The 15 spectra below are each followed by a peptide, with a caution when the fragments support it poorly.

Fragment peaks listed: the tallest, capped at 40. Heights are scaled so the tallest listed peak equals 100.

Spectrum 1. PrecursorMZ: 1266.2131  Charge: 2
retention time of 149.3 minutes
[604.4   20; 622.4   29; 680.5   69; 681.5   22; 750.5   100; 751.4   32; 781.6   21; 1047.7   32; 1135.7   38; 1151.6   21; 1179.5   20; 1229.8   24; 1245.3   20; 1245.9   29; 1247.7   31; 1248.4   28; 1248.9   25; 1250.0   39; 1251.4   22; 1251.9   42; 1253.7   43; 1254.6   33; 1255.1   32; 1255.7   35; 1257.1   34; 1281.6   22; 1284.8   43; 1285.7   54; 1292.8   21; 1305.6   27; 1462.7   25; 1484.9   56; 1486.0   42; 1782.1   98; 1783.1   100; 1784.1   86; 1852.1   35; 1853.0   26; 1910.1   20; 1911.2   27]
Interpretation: [+304.2054]-MSVQPTVSLGGFEITPPVVLR
Estimated probability: 90%
Modifications: an iTRAQ 8-plex tag on the N-terminus
From protein: Nucleophosmin (Npm1, P13084)
Peaks accounted for: 604.4 b3-H2O; 622.4 b3; 680.5 y6; 681.5 y6 isotope; 750.5 b4; 751.4 b4 isotope; 781.6 y7; 1047.7 b7; 1229.8 b9-H2O; 1247.7 b9; 1257.1 prec-H2O++; 1284.8 y12; 1484.9 y14; 1486.0 y14 isotope; 1782.1 y17; 1783.1 y17 isotope; 1852.1 b15; 1853.0 b15 isotope; 1910.1 y18; 1911.2 y18 isotope

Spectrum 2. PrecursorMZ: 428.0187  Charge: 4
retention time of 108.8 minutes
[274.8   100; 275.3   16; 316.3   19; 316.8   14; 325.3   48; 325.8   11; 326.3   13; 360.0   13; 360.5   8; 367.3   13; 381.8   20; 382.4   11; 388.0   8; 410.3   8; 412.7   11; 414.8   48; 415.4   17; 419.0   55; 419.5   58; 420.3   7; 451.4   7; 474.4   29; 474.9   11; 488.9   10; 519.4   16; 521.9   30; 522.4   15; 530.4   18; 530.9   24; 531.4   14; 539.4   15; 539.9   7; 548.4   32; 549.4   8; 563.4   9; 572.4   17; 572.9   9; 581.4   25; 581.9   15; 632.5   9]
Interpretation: [+304.2054]-DVLTITLTPK[+304.2054]
Estimated probability: 99%
Modifications: an iTRAQ 8-plex tag on the N-terminus and an iTRAQ 8-plex tag on K10
Peaks accounted for: 274.8 y2++; 325.3 y3++; 414.8 b5-H2O++; 451.4 y1; 474.4 b6++; 488.9 y6++; 519.4 b2; 521.9 b7-H2O++; 539.4 y7++; 548.4 y2; 549.4 y2 isotope; 581.4 b8++; 632.5 b3

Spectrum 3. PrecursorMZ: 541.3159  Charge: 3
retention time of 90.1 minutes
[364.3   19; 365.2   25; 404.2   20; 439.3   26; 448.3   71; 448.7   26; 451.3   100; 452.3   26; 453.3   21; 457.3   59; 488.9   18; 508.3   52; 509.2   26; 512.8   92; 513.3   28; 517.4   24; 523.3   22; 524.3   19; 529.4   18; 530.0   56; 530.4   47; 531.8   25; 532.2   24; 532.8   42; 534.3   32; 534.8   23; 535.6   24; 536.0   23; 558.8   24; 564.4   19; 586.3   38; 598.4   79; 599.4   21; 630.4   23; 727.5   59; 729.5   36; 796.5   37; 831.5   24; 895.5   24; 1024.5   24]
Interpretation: [+304.2054]-VYTQVEFK[+304.2054]
Estimated probability: 99%
Modifications: an iTRAQ 8-plex tag on the N-terminus and an iTRAQ 8-plex tag on K8
Peaks accounted for: 364.3 y3++; 404.2 b1; 439.3 b5-H2O++; 448.3 b5++; 451.3 y1; 452.3 y1 isotope; 512.8 b6++; 535.6 prec-H2O+++; 586.3 b7++; 598.4 y2; 599.4 y2 isotope; 727.5 y3; 796.5 b4; 895.5 b5; 1024.5 b6

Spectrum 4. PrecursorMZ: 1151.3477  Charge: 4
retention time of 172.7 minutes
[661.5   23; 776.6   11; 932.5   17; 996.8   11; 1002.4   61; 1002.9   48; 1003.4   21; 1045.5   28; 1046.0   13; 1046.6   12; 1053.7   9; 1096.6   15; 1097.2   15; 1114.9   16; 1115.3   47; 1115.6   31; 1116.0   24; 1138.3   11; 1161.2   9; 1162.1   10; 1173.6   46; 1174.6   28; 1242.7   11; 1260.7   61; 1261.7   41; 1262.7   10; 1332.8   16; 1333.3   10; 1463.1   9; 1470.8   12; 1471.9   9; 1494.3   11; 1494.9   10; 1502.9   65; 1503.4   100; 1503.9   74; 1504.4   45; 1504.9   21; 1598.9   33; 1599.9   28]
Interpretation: [+304.2054]-GYEDYLQSPLQPLMDNLESQTYEVFEK[+304.2054]DPIK[+304.2054]
Estimated probability: 90%
Modifications: an iTRAQ 8-plex tag on the N-terminus, an iTRAQ 8-plex tag on K27 and an iTRAQ 8-plex tag on K31
Peaks accounted for: 661.5 y3; 776.6 y4; 932.5 b5; 1002.4 y20+++; 1045.5 b6; 1096.6 y13++; 1115.3 y23+++; 1161.2 y14++; 1173.6 b7; 1174.6 b7 isotope; 1242.7 b8-H2O; 1260.7 b8; 1261.7 b8 isotope; 1470.8 b10; 1471.9 b10 isotope; 1502.9 y20++; 1598.9 b11; 1599.9 b11 isotope

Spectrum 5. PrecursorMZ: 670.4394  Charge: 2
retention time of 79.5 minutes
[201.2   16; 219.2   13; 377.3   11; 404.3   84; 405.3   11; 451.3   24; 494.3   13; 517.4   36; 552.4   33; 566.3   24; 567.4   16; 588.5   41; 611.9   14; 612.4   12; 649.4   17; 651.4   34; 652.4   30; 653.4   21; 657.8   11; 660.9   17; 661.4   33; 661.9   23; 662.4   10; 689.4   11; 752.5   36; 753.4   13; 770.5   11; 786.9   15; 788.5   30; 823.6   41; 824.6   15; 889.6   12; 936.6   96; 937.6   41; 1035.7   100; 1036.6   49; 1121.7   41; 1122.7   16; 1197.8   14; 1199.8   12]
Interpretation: [+304.2054]-VLATVTK[+304.2054]
Estimated probability: 99%
Modifications: an iTRAQ 8-plex tag on the N-terminus and an iTRAQ 8-plex tag on K7
Peaks accounted for: 404.3 b1; 405.3 b1 isotope; 451.3 y1; 517.4 b2; 552.4 y2; 588.5 b3; 651.4 y3; 661.4 prec-H2O++; 689.4 b4; 752.5 y4; 753.4 y4 isotope; 770.5 b5-H2O; 788.5 b5; 823.6 y5; 824.6 y5 isotope; 889.6 b6; 936.6 y6; 937.6 y6 isotope

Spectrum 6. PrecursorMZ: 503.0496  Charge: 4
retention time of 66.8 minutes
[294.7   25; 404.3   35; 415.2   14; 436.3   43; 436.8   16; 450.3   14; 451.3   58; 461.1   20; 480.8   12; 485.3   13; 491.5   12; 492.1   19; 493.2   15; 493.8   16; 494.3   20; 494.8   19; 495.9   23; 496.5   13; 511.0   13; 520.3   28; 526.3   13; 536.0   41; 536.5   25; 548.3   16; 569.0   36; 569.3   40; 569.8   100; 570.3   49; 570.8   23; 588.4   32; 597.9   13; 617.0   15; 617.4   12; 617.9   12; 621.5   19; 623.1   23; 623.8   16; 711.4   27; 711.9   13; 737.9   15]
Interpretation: [+304.2054]-VMGGGK[+304.2054]PWHK[+304.2054]
Estimated probability: 98%
Modifications: an iTRAQ 8-plex tag on the N-terminus, an iTRAQ 8-plex tag on K6 and an iTRAQ 8-plex tag on K10
From protein: Cysteine and glycine-rich protein 3 (Csrp3, P50463)
Peaks accounted for: 404.3 b1; 436.3 y4++; 451.3 y1; 536.0 y9+++; 569.8 b6++; 588.4 y2; 711.4 b8++; 737.9 y8++

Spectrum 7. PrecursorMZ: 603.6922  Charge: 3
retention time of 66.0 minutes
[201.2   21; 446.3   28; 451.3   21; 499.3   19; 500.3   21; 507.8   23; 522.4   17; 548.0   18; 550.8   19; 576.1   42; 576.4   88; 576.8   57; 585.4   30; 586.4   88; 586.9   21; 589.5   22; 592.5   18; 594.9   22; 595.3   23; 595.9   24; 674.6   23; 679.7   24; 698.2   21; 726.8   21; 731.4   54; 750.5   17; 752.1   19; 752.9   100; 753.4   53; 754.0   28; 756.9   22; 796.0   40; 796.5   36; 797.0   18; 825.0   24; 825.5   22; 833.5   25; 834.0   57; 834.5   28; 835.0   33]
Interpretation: [+304.2054]-K[+304.2054]YNWSAK[+304.2054]
Estimated probability: 60%
Peaks accounted for: 451.3 y1; 507.8 b3++; 522.4 y2; 679.7 b6++

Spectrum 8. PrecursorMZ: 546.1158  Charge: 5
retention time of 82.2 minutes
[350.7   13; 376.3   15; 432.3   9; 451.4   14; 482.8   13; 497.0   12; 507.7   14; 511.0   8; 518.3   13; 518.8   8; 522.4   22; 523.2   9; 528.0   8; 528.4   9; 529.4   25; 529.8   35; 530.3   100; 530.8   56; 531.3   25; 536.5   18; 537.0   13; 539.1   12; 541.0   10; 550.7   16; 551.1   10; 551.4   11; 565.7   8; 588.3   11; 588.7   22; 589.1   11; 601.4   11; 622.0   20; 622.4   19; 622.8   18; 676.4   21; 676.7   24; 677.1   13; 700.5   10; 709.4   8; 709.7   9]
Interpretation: [+304.2054]-APQVYTIPPPK[+304.2054]EQM[+15.9949]AK[+304.2054]
Estimated probability: 98%
Modifications: an iTRAQ 8-plex tag on the N-terminus, an iTRAQ 8-plex tag on K11, oxidation on M14 and an iTRAQ 8-plex tag on K16
Peaks accounted for: 376.3 b1; 451.4 y1; 522.4 y2; 523.2 y2 isotope; 601.4 b3; 700.5 b4

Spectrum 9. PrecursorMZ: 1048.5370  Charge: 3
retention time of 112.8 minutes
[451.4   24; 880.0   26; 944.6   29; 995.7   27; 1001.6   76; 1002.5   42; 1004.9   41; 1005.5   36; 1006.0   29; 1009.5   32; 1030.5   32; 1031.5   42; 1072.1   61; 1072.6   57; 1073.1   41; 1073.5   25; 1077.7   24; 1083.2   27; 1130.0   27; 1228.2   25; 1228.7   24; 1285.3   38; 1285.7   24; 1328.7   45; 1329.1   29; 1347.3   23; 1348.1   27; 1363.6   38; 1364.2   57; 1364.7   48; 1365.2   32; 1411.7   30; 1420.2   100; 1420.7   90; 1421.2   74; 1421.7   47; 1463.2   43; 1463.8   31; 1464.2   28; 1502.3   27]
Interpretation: [+304.2054]-LASGGPVDTGPEYQQEVDRELFK[+304.2054]
Estimated probability: 90%
Modifications: an iTRAQ 8-plex tag on the N-terminus and an iTRAQ 8-plex tag on K23
From protein: ATP synthase peripheral stalk subunit F6, mitochondrial (Atp5pf, P21571)
Peaks accounted for: 451.4 y1; 880.0 y11++; 944.6 y12++; 1001.6 b8; 1002.5 b8 isotope; 1072.1 y15++; 1130.0 y16++; 1347.3 b22++; 1363.6 y22++

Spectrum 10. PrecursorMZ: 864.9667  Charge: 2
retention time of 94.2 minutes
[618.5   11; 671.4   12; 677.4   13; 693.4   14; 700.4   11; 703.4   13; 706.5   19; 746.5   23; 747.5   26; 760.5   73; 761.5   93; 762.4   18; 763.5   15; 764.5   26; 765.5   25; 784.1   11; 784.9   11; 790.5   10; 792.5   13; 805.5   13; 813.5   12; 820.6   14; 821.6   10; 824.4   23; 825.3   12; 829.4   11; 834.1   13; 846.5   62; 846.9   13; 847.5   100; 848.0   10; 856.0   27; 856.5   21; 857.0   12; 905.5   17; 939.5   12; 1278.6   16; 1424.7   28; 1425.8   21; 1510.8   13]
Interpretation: [+304.2054]-NEEIDEMIK[+304.2054]
Estimated probability: 90%
Modifications: an iTRAQ 8-plex tag on the N-terminus and an iTRAQ 8-plex tag on K9
From protein: Myosin regulatory light chain 2, ventricular/cardiac muscle isoform (Myl2, P08733)
Peaks accounted for: 677.4 b3; 790.5 b4; 824.4 y4; 825.3 y4 isotope; 856.0 prec-H2O++; 905.5 b5; 939.5 y5; 1278.6 b8

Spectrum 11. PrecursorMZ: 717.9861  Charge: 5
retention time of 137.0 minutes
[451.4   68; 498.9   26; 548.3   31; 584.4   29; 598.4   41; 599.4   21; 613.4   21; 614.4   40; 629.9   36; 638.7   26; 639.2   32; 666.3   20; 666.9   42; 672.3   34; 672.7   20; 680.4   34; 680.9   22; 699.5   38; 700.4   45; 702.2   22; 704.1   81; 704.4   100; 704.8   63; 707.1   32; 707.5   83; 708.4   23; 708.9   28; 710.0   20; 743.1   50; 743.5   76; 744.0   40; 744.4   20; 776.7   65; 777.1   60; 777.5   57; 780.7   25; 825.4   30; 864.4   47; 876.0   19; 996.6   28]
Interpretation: [+304.2054]-NEDEDSPNK[+304.2054]LYTLVTYVPVTTFK[+304.2054]
Estimated probability: 90%
Modifications: an iTRAQ 8-plex tag on the N-terminus, an iTRAQ 8-plex tag on K9 and an iTRAQ 8-plex tag on K23
Peaks accounted for: 451.4 y1; 498.9 y6++; 548.3 b2; 598.4 y2; 599.4 y2 isotope; 699.5 y3; 876.0 b10++; 996.6 y6

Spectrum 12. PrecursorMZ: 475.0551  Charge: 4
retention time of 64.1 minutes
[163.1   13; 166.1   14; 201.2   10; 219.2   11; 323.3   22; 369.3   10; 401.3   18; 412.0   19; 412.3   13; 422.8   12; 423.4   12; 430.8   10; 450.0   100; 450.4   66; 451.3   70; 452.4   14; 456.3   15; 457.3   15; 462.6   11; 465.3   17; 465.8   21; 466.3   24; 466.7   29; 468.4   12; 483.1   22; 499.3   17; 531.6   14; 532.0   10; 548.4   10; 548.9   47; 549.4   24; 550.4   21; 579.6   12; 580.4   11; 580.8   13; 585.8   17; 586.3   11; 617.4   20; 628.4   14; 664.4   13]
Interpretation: [+304.2054]-K[+304.2054]FLVHNVK[+304.2054]
Estimated probability: 99%
Modifications: an iTRAQ 8-plex tag on the N-terminus, an iTRAQ 8-plex tag on K1 and an iTRAQ 8-plex tag on K8
Peaks accounted for: 369.3 b1++; 401.3 y4++; 450.0 b6+++; 451.3 y1; 452.4 y1 isotope; 548.9 b4++; 580.8 y7++; 617.4 b5++; 664.4 y3

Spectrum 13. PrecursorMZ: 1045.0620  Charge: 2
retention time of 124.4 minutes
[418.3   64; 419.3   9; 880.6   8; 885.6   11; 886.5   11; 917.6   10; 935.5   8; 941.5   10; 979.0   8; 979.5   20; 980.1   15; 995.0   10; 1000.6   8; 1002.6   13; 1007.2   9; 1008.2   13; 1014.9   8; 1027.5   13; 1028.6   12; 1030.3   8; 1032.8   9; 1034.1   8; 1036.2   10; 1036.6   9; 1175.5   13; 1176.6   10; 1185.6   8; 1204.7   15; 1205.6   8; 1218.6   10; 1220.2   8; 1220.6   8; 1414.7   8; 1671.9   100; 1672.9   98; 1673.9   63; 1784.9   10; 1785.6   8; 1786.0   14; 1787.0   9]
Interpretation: [+304.2054]-IPNIEMSDLSFSK[+304.2054]
Estimated probability: 90%
Modifications: an iTRAQ 8-plex tag on the N-terminus and an iTRAQ 8-plex tag on K13
From protein: Beta-2-microglobulin (B2m, P07151)
Peaks accounted for: 418.3 b1; 419.3 b1 isotope; 885.6 y5; 1000.6 y6; 1002.6 b6; 1036.2 prec-H2O++; 1204.7 b8; 1205.6 b8 isotope; 1218.6 y8; 1671.9 y12; 1672.9 y12 isotope

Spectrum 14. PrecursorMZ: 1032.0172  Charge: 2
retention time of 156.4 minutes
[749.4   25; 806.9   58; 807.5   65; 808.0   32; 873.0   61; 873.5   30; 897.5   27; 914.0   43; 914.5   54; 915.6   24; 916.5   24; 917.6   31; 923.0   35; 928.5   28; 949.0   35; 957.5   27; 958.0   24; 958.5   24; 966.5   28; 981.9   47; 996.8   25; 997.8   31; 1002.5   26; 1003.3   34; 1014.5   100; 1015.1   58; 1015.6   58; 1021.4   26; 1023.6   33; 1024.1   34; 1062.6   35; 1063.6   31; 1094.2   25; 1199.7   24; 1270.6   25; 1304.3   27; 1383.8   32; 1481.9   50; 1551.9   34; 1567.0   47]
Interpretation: [+304.2054]-AISEELDHALNDMTSI
Estimated probability: 98%
Modifications: an iTRAQ 8-plex tag on the N-terminus
Peaks accounted for: 749.4 b11++; 806.9 b12++; 923.0 b14++; 966.5 b15++; 1062.6 b7; 1199.7 b8; 1270.6 b9; 1383.8 b10

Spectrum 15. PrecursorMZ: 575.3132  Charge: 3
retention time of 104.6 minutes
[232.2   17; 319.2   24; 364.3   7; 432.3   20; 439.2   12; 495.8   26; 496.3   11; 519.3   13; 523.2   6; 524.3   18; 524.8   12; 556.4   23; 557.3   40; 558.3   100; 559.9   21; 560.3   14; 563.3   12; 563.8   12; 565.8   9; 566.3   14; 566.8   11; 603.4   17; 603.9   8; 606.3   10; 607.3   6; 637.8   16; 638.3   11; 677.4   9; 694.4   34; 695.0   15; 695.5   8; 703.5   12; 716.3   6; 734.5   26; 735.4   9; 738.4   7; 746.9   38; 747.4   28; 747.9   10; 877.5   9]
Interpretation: [+304.2054]-SDGSLLLGASSLSGR
Estimated probability: 99%
Modifications: an iTRAQ 8-plex tag on the N-terminus
From protein: Methylosome protein WDR77 (Wdr77, Q4QR85)
Peaks accounted for: 232.2 y2; 319.2 y3; 364.3 a1; 432.3 y4; 495.8 b7++; 519.3 y5; 524.3 b8++; 559.9 b9++; 603.4 b10++; 606.3 y6; 677.4 y7; 694.4 b12-H2O++; 703.5 b12++; 716.3 y8-H2O; 734.5 y8; 735.4 y8 isotope; 746.9 b13++; 877.5 b6

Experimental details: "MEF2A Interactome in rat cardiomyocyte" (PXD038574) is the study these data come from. The sample was taken from Rattus norvegicus. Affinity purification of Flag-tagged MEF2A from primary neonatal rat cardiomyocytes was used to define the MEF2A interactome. Recorded for this sample: strain: Sprague Dawley; material: primary neonatal cardiomyocytes; treatment: anti-Flag immunoprecipitation; medium: DMEM/F12 with 10% fetal bovine serum; mixed conditions: 3 Flag-MEF2A transfected and 3 non-transfected control IPs. Digestion protease: trypsin. Spectra were recorded on Orbitrap Fusion using CID fragmentation. The fragment scans are low resolution (about ±0.5 m/z).